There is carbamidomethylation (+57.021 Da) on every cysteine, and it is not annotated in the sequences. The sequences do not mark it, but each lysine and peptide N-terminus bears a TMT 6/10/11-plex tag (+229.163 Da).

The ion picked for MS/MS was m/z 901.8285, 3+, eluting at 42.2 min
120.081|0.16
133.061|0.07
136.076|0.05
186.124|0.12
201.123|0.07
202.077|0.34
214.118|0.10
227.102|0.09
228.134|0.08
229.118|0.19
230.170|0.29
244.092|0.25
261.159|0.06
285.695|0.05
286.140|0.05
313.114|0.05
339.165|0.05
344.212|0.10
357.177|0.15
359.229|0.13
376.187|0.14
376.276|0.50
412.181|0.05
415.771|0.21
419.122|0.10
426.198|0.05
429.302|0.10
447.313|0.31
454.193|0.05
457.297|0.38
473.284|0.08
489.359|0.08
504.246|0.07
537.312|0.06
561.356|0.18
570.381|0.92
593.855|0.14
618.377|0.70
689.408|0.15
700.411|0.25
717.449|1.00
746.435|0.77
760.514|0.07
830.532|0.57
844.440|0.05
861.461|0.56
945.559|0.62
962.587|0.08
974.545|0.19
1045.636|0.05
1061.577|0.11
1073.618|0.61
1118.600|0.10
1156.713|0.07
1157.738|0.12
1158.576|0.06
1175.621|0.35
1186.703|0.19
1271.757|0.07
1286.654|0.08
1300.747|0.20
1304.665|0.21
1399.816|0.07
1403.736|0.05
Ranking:
* NIIFLDQLNVEGGSLDGAGNAK - very high
Molecular formula: C113[13C]8H197N29[15N]2O38
Theoretical neutral mass: 2702.4645 Da
Mass error: -0.3 ppm
Explained intensity: 82%
Observed mass: 2702.464 Da
Stretches of unproven order: none
Labelled peaks: b4 717.449; b3 570.381; y6 746.435; y4 618.377; b6 945.559; b7 1073.618; b5 830.532; y7 861.461; y1 376.276; b2 457.297; y11 1175.621; y2 447.313; whole tag 230.170; internal DQ 244.092; y12 1304.665; b9 1300.747; y8 974.545; internal LD 229.118; b8 1186.703; y3 561.356; Imm-F 120.081; y5 689.408; internal LDQ 357.177; internal FLD 376.187; internal NV-CO 186.124; y9 1061.577; a2 429.302; internal NV 214.118; b1 344.212; y10 1118.600; internal LN 228.134; y12-H2O 1286.654; internal SL 201.123; b10 1399.816; internal FLDQ 504.246; internal IF 261.159; y7-NH3 844.440; y13 1403.736; internal VEG 286.140

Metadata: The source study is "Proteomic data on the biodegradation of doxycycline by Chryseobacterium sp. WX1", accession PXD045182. The sample comes from Chryseobacterium sp. P567. Cells lysed in 8 M urea/1% SDS with sonication, BCA quantified, reduced, alkylated, digested; peptides TMT-labelled, pooled, fractionated by high-pH C18 UPLC; fractions analysed on Orbitrap Exploris 480. Experimental condition: strain: WX1; material: cells; time: 24 h; medium: doxycycline degradation medium. Protease: trypsin. Recorded with HCD fragmentation (instrument: Orbitrap Exploris 480).